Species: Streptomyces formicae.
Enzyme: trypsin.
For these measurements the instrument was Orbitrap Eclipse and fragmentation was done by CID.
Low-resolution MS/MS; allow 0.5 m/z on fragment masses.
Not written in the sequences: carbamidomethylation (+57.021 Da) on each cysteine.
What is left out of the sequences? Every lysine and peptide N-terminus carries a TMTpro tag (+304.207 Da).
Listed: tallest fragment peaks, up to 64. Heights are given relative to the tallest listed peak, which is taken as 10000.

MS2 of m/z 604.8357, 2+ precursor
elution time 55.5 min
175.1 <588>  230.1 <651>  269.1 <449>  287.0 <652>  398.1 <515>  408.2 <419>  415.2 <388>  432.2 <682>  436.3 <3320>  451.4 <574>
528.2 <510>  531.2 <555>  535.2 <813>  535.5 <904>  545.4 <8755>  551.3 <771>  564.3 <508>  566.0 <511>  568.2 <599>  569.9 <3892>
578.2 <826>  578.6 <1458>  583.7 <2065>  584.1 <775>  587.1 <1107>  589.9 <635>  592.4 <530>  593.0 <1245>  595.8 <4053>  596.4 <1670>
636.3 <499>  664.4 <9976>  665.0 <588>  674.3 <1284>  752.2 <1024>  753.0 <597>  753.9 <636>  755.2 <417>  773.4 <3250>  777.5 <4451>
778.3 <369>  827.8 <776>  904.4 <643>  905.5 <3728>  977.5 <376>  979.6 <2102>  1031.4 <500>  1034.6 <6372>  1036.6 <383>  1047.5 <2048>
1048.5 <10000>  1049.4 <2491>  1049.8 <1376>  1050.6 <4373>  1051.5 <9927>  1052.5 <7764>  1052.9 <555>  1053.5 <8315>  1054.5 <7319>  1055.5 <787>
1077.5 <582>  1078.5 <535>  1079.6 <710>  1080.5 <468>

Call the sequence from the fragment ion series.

The precursor appears at m/z 604.8357 with charge 2+; its neutral mass is 1207.657 Da.

y ions read from the C-terminal end; the starting point is water plus a proton (19.018):
y1 175.1: +156.1 = R
y3 432.2: +257.1 = possibly A + W, or C(+57.02) + P, or E + Q, or R + T (order not shown)
y4 545.4: +113.2 = L/I
y5 674.3: +128.9 = E
y6 773.4: +99.1 = V
Remainder from the last y ion to MH+: 435.3 = M with the terminal +304.21

Series: b; read from: N-terminus; start: a proton (1.007):
b1 436.3: +435.3 = M with the terminal +304.21
b2 535.2: +98.9 = V
b3 664.4: +129.2 = E
b4 777.5: +113.1 = L/I
b5 905.5: +128.0 = Q
b6 1034.6: +129.1 = E
From the end of the b ladder to the whole peptide (MH+, less water): 156.1 = R

Result: MVEIQER, 1207.656 Da (calculated). The masses do not tell L from I, so that choice is not read from the ladders.

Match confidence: 0.99
Fragment matches:
y1	175.1
a1	408.2
y3-NH3	415.2
y3	432.2
b1	436.3
b2	535.2
y4	545.4
precursor-H2O++	595.8
a3	636.3
b3	664.4
y5	674.3
y6	773.4
b4	777.5
b4 isotope	778.3
b5	905.5
b6	1034.6